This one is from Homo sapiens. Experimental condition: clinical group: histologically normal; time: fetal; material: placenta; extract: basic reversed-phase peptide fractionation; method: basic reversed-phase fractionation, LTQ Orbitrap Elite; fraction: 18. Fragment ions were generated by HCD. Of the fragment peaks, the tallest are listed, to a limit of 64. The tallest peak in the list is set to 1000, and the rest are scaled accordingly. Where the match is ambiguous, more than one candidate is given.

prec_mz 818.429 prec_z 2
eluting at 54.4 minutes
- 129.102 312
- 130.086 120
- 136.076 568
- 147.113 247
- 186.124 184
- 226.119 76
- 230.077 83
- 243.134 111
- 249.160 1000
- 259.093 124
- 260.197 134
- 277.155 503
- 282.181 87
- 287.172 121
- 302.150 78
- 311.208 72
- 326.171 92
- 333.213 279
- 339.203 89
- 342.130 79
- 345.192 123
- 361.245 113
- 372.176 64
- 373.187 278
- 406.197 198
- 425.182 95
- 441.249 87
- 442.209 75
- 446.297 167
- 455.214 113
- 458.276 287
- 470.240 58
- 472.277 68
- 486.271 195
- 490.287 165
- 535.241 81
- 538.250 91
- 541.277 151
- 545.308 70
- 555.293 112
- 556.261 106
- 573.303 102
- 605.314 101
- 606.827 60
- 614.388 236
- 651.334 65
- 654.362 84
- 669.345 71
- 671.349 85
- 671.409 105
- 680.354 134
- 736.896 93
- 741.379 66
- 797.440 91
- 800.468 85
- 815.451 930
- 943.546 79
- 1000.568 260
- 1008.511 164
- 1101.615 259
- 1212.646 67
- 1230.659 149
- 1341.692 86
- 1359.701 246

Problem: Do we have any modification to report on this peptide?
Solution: Yes: deamidation on Q3.

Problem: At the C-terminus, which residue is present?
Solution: K, lysine.

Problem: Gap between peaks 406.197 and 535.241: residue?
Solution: That is a gap of 129.044, so it matches glutamate (E) (residue mass 129.043).

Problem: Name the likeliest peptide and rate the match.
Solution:
1. YLQ[Deamidated]ETGKPLDETLK (99%)

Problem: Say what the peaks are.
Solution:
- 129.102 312 y1-H2O
- 130.086 120 y1-NH3
- 136.076 568 imm Y
- 147.113 247 y1
- 186.124 184 int(GK)
- 226.119 76 none
- 230.077 83 none
- 243.134 111 int(LQ[Deamidated])
- 249.160 1000 a2
- 259.093 124 int(Q[Deamidated]E)
- 260.197 134 y2
- 277.155 503 b2
- 282.181 87 none
- 287.172 121 int(TGK)
- 302.150 78 none
- 311.208 72 none
- 326.171 92 int(PLD)
- 333.213 279 none
- 339.203 89 none
- 342.130 79 none
- 345.192 123 none
- 361.245 113 y3
- 372.176 64 int(LQ[Deamidated]E)
- 373.187 278 none
- 406.197 198 b3
- 425.182 95 none
- 441.249 87 none
- 442.209 75 none
- 446.297 167 none
- 455.214 113 int(PLDE)
- 458.276 287 none
- 470.240 58 none
- 472.277 68 y8++
- 486.271 195 none
- 490.287 165 y4
- 535.241 81 b4
- 538.250 91 none
- 541.277 151 none
- 545.308 70 none
- 555.293 112 none
- 556.261 106 int(PLDET)
- 573.303 102 none
- 605.314 101 y5
- 606.827 60 y11-H2O++
- 614.388 236 none
- 651.334 65 none
- 654.362 84 none
- 669.345 71 int(PLDETL)
- 671.349 85 y12-H2O++
- 671.409 105 none
- 680.354 134 y12++
- 736.896 93 y13++
- 741.379 66 none
- 797.440 91 y7-H2O
- 800.468 85 none
- 815.451 930 y7
- 943.546 79 y8
- 1000.568 260 y9
- 1008.511 164 none
- 1101.615 259 y10
- 1212.646 67 y11-H2O
- 1230.659 149 y11
- 1341.692 86 y12-H2O
- 1359.701 246 y12

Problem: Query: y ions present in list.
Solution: y1, y2, y3, y4, y5, y7, y8, y9, y10, y11, y12 and y13.